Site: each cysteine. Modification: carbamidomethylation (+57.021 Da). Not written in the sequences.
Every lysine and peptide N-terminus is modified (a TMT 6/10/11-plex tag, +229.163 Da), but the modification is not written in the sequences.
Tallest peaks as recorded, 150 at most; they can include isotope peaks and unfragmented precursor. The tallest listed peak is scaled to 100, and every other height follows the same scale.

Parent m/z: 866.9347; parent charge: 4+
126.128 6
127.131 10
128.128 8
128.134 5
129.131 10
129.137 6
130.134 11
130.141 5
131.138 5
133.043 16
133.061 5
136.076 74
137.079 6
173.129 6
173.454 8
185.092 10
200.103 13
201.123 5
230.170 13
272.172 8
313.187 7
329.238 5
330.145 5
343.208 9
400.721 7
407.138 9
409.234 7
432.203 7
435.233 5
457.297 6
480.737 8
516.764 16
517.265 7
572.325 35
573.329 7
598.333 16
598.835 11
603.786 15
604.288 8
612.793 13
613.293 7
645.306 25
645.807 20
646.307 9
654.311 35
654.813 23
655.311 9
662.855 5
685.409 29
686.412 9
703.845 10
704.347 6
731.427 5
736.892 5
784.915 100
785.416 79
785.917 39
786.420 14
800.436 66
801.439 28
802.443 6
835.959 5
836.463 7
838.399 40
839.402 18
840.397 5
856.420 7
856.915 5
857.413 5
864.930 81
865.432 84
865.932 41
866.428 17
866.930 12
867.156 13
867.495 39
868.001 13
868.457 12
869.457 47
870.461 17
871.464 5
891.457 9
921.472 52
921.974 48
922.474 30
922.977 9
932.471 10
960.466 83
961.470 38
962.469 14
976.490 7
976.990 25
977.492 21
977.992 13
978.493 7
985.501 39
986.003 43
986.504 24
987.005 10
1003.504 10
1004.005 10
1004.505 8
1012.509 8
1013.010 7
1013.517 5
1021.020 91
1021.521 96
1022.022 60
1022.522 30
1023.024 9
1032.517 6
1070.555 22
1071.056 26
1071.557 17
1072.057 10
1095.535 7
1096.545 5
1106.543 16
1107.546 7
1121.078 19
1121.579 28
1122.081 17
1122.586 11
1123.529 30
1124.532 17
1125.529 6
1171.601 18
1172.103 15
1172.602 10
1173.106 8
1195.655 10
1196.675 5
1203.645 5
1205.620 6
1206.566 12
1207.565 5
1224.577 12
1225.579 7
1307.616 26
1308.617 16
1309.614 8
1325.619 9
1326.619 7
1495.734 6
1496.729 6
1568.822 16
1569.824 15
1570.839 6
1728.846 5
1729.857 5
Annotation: 272.172 y2 +PR | 432.203 y3 +C | 838.399 y7 | 1195.655 y8 +K | 598.333 y8++ | 662.855 y9++ +E | 1568.822 y11 +PF | 784.915 y11++ | 1728.846 y12 +C | 864.930 y12++ | 921.472 y13++ +L | 985.501 y14++ +Q | 1021.020 y15++ +A | 1070.555 y16++ +V | 1121.078 y17++ +T | 1171.601 y18++ +T | 329.238 b1 +V | 457.297 b2 +Q | 572.325 b3 +D | 685.409 b4 +L | 800.436 b5 +D | 960.466 b6 +C | 1123.529 b7 +Y | 1224.577 b8 +T | 1325.619 b9 +T | 1495.734 b11 +VA | 856.420 y12-NH3++ | 976.490 y14-H2O++ | 976.990 y14-NH3++ | 1012.509 y15-NH3++ | 1206.566 b8-H2O | 1307.616 b9-H2O | 932.471 a6 | 1095.535 a7 | 866.930 precursor++++ | 173.129 internal-TV-CO | 200.103 internal-AQ | 201.123 internal-TV | 313.187 internal-AQL | 731.427 internal-PFEK | 133.043 immonium C(cam) | 136.076 immonium Y | 230.170 cleaved tag | 126.128 reporter ion | 127.131 reporter ion | 128.128 reporter ion | 128.134 reporter ion | 129.131 reporter ion | 129.137 reporter ion | 130.134 reporter ion | 130.141 reporter ion | 131.138 reporter ion | 137.079 immonium Y iso1 | 573.329 b3 iso1 | 598.835 y8++ iso1 | 686.412 b4 iso1 | 785.416 y11++ iso1 | 785.917 y11++ iso2 | 786.420 y11++ iso3 | 801.439 b5 iso1 | 802.443 b5 iso2 | 839.402 y7 iso1 | 856.915 y12-NH3++ iso1 | 857.413 y12-NH3++ iso2 | 865.432 y12++ iso1 | 865.932 y12++ iso2 | 866.428 y12++ iso3 | 921.974 y13++ iso1 | 922.474 y13++ iso2 | 922.977 y13++ iso3 | 961.470 b6 iso1 | 962.469 b6 iso2 | 977.492 y14-NH3++ iso1 | 977.992 y14-NH3++ iso2 | 978.493 y14-NH3++ iso3 | 986.003 y14++ iso1 | 986.504 y14++ iso2 | 987.005 y14++ iso3 | 1013.010 y15-NH3++ iso1 | 1013.517 y15-NH3++ iso2 | 1021.521 y15++ iso1 | 1022.022 y15++ iso2 | 1022.522 y15++ iso3 | 1071.056 y16++ iso1 | 1071.557 y16++ iso2 | 1072.057 y16++ iso3 | 1096.545 a7 iso1 | 1121.579 y17++ iso1 | 1122.081 y17++ iso2 | 1122.586 y17++ iso3 | 1124.532 b7 iso1 | 1125.529 b7 iso2 | 1172.103 y18++ iso1 | 1172.602 y18++ iso2 | 1173.106 y18++ iso3 | 1207.565 b8-H2O iso1 | 1225.579 b8 iso1 | 1308.617 b9-H2O iso1 | 1309.614 b9-H2O iso2 | 1326.619 b9 iso1 | 1496.729 b11 iso1 | 1569.824 y11 iso1 | 1570.839 y11 iso2 | 1729.857 y12 iso1
ID: VQDLDCYTTVAQLCPFEKPATHCPR
Estimated probability: 0.99
PTMs: only the fixed ones
Elemental formula: C145[13C]8H240N38[15N]2O45S3
Precursor error: +0.1 ppm
Explained intensity: 80%
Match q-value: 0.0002
Protein: Cysteine-rich secretory protein LCCL domain-containing 2 (CRISPLD2, Q9H0B8)
Position in protein: 386-410
Protein's organism: Homo sapiens
Precursor neutral mass: 3463.710 Da

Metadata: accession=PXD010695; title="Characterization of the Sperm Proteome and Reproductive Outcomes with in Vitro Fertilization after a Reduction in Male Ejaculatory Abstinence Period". Organism of origin: Homo sapiens. Recorded for this sample: material: sperm from semen; clinical group: normal. Digestion: trypsin. How were the spectra acquired? On Orbitrap Fusion, using HCD.